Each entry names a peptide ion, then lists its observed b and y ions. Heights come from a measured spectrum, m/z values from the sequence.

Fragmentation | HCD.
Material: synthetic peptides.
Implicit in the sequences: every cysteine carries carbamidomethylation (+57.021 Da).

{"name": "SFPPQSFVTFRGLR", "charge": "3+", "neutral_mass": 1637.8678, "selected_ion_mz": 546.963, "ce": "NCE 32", "data": [[175.1190,6,"y1"],[235.1077,8,"b2"],[498.2929,1,"y8++"],[541.8089,11,"y9++"],[605.8382,15,"y10++"],[654.3646,100,"y11++"],[702.8909,89,"y12++"]]}

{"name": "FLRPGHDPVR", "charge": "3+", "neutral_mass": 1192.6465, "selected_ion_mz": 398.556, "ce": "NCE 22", "data": [[175.1190,9,"y1"],[186.1237,6,"y3++"],[243.6372,2,"y4++"],[261.1598,5,"b2"],[274.1874,2,"y2"],[312.1666,9,"y5++"],[354.7007,35,"b6++"],[371.2401,100,"y3"],[389.2037,9,"y7++"],[412.2141,88,"b7++"],[417.2609,7,"b3"],[460.7405,3,"b8++"],[467.2543,41,"y8++"],[486.2671,30,"y4"],[510.2747,1,"b9++"],[523.7963,38,"y9++"],[571.3351,12,"b5"],[708.3940,2,"b6"],[823.4210,4,"b7"]]}

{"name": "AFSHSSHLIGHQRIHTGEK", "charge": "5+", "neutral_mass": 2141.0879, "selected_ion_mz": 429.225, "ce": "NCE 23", "data": [[147.1128,30,"y1"],[217.6159,20,"y4++"],[219.1128,50,"b2"],[377.6670,20,"b7++"],[388.2074,20,"y10+++"],[425.9021,40,"y11+++"],[434.2245,20,"y4"],[463.5967,70,"y12+++"],[484.7672,30,"y8++"],[519.2618,100,"b10++"],[538.2938,20,"y14+++"],[567.3044,80,"y15+++"],[570.2975,30,"b15+++"],[581.8074,100,"y10++"],[587.7913,10,"b11++"],[612.9907,30,"y16+++"],[638.3495,80,"y11++"],[694.8915,30,"y12++"]]}

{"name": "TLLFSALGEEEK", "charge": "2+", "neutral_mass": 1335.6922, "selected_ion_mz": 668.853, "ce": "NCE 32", "data": [[147.1128,3,"y1"],[215.1390,100,"b2"],[276.1554,6,"y2"],[328.2231,24,"b3"],[405.1980,7,"y3"],[475.2915,1,"b4"],[534.2406,5,"y4"],[591.2620,30,"y5"],[704.3461,19,"y6"],[775.3832,17,"y7"],[862.4153,52,"y8"],[1009.4836,48,"y9"],[1122.5677,33,"y10"]]}

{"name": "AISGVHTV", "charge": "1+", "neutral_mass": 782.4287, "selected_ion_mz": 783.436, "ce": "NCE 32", "data": [[185.1284,7,"b2"],[219.1339,6,"y2"],[272.1605,3,"b3"],[329.1819,15,"b4"],[356.1928,100,"y3"],[428.2504,14,"b5"],[455.2613,6,"y4"],[512.2827,9,"y5"],[565.3093,58,"b6"],[599.3148,24,"y6"],[666.3569,36,"b7"],[712.3988,3,"y7"]]}

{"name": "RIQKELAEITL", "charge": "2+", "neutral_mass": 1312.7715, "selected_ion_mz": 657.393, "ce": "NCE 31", "data": [[132.1019,9,"y1"],[233.1496,66,"y2"],[270.1924,7,"b2"],[346.2336,5,"y3"],[384.7400,6,"b6++"],[398.2510,30,"b3"],[420.2585,12,"b7++"],[484.7798,59,"b8++"],[541.3218,50,"b9++"],[591.8457,27,"b10++"],[655.3886,24,"b5"],[768.4727,29,"b6"],[839.5098,29,"b7"],[968.5524,100,"b8"],[1081.6365,37,"b9"]]}

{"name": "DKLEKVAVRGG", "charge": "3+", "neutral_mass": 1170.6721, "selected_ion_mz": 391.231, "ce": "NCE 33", "data": [[133.0608,1,"y2"],[244.1292,8,"b2"],[279.6715,2,"y6++"],[289.1619,5,"y3"],[343.7190,11,"y7++"],[357.2133,11,"b3"],[388.2303,25,"y4"],[408.2403,3,"y8++"],[459.2674,100,"y5"],[464.7823,10,"y9++"],[486.2558,8,"b4"],[528.8298,2,"y10++"],[558.3358,31,"y6"],[614.3508,4,"b5"],[686.4308,7,"y7"],[815.4734,3,"y8"]]}

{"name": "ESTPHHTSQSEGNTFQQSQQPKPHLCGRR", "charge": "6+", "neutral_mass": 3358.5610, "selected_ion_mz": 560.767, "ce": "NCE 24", "data": [[175.1190,4,"y1"],[217.0819,2,"b2"],[221.1236,2,"y5+++"],[331.1818,2,"y5++"],[448.2376,8,"y7++"],[459.5825,2,"y11+++"],[488.5931,29,"y12+++"],[498.5466,6,"b14+++"],[531.2793,56,"y13+++"],[546.7389,4,"b10++"],[560.8115,46,"y9++"],[573.9655,100,"y14+++"],[611.2602,6,"b11++"],[622.9883,29,"y15+++"],[624.8408,8,"y10++"],[639.7709,8,"b12++"],[656.6709,8,"y16+++"],[688.8701,4,"y11++"],[689.3002,2,"b6"],[696.7924,29,"b13++"],[732.3860,17,"y12++"],[747.3162,54,"b14++"],[796.4153,8,"y13++"],[820.8504,4,"b15++"]]}

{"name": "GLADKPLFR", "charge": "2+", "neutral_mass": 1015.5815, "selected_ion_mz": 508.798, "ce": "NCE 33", "data": [[171.1128,28,"b2"],[175.1190,18,"y1"],[242.1499,6,"b3"],[266.6657,2,"y4++"],[330.7132,9,"y5++"],[357.1768,4,"b4"],[388.2267,4,"y6++"],[423.7452,24,"y7++"],[435.2714,3,"y3"],[480.2873,8,"y8++"],[485.2718,1,"b5"],[532.3242,100,"y4"],[660.4191,41,"y5"],[775.4461,31,"y6"],[846.4832,42,"y7"]]}

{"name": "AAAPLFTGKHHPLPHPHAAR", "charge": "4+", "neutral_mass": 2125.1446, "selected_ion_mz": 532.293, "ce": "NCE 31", "data": [[143.0815,76,"b2"],[175.1190,15,"y1"],[214.1186,20,"b3"],[227.6297,6,"y4++"],[276.1561,65,"y5++"],[317.1932,13,"y3"],[378.2090,10,"y10+++"],[393.2119,49,"y7++"],[423.8952,12,"y11+++"],[454.2521,12,"y4"],[498.2803,54,"y9++"],[519.2833,29,"y14+++"],[551.3049,60,"y5"],[566.8098,24,"y10++"],[568.3061,95,"y15+++"],[606.0008,39,"y16+++"],[635.3392,13,"y11++"],[638.3517,100,"y17+++"],[662.0308,16,"y18+++"],[727.8975,12,"y13++"],[778.4213,26,"y14++"],[785.4165,50,"y7"],[851.9555,28,"y15++"],[908.4975,12,"y16++"],[995.5533,21,"y9"]]}

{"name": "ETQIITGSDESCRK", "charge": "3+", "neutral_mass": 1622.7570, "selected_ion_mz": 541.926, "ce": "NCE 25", "data": [[231.0975,2,"b2"],[340.1632,1,"y5++"],[359.1561,3,"b3"],[441.1927,2,"y7++"],[469.7035,18,"y8++"],[472.2402,2,"b4"],[520.2273,72,"y9++"],[550.2766,2,"y4"],[576.7693,100,"y10++"],[633.3113,45,"y11++"],[679.3192,2,"y5"],[697.3406,22,"y12++"],[747.8645,3,"y13++"],[938.3996,4,"y8"],[1039.4473,4,"y9"]]}

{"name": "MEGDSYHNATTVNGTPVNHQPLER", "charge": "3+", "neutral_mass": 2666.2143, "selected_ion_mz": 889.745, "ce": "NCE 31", "data": [[175.1190,23,"y1"],[261.0904,15,"b2"],[304.1616,3,"y2"],[318.1118,3,"b3"],[390.2116,12,"y6++"],[417.2456,3,"y3"],[433.1388,3,"b4"],[447.2330,14,"y7++"],[496.7672,5,"y8++"],[503.1902,2,"b9++"],[514.2984,64,"y4"],[545.2936,55,"y9++"],[595.8174,5,"y10++"],[624.3282,7,"y11++"],[642.3569,27,"y5"],[681.3497,5,"y12++"],[739.3043,5,"b14++"],[779.4158,28,"y6"],[820.2930,11,"b7"],[867.4501,3,"y16++"],[893.4588,32,"y7"],[924.4716,5,"y17++"],[934.3359,6,"b8"],[992.5272,12,"y8"],[993.0010,8,"y18++"],[1005.3730,12,"b9"],[1013.4396,2,"b19++"],[1074.5327,2,"y19++"],[1077.4689,3,"b20++"],[1089.5800,100,"y9"],[1106.4208,7,"b10"],[1182.5374,2,"b22++"],[1204.0729,4,"y22++"],[1207.4684,7,"b11"],[1247.6492,12,"y11"],[1306.5369,8,"b12"],[1361.6920,13,"y12"],[1420.5797,4,"b13"],[1460.7605,2,"y13"],[1477.6012,3,"b14"],[1578.6489,5,"b15"],[1662.8558,3,"y15"]]}

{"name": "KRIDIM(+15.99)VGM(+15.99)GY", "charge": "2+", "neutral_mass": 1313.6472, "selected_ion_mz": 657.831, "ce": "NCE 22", "data": [[182.0812,12,"y1"],[386.1380,25,"y3"],[443.1595,25,"y4"],[513.3143,25,"b4"],[538.7832,100,"b9++"],[542.2279,38,"y5"],[567.2939,88,"b10++"],[773.4338,25,"b6"],[872.5023,50,"b7"],[929.5237,25,"b8"]]}

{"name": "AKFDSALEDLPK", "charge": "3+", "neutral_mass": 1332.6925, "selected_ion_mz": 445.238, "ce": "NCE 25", "data": [[147.1128,5,"y1"],[200.1394,5,"b2"],[244.1656,58,"y2"],[275.1370,3,"b5++"],[301.1632,1,"y5++"],[310.6556,4,"b6++"],[347.2078,1,"b3"],[357.2496,13,"y3"],[357.7053,20,"y6++"],[367.1976,1,"b7++"],[462.2347,6,"b4"],[472.2766,38,"y4"],[549.2667,19,"b5"],[601.3192,100,"y5"],[620.3038,69,"b6"],[631.8350,1,"y11++"],[714.4033,41,"y6"],[733.3879,11,"b7"],[785.4404,3,"y7"],[977.4575,3,"b9"]]}